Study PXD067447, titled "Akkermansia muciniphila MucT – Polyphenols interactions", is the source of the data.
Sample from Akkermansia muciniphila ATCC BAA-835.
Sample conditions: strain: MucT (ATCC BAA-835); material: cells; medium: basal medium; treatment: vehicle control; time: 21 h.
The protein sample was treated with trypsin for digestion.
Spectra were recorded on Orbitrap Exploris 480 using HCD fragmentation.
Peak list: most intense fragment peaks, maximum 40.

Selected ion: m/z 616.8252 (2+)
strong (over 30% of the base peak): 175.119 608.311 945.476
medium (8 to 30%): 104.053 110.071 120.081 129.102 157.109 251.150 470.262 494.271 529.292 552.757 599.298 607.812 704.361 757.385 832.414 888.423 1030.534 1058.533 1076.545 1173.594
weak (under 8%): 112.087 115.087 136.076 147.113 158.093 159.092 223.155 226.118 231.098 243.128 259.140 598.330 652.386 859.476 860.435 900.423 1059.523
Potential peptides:
* RMIGAPMMGIR | 99%
Mods: none | Molecular formula: C51H93N17O12S3 | Mass error: +0.5 ppm | Explained intensity: 56% | Organism: Akkermansia muciniphila | Neutral mass: 1231.636 Da | Residues whose order the peaks leave open: M2-I3, G4-A5, P6-M7, G9-I10
Labelled peaks:
175.12 → y1
704.36 → y6
832.41 → y8
1076.55 → y10
529.29 → b5
757.39 → b7
888.42 → b8
1058.53 → b10
157.11 → y1-H2O
158.09 → y1-NH3
1059.52 → y10-NH3
860.44 → a8
1030.53 → a10
608.31 → p-NH3^2
226.12 → int(GAP)
104.05 → immonium M
112.09 → immonium R-NH3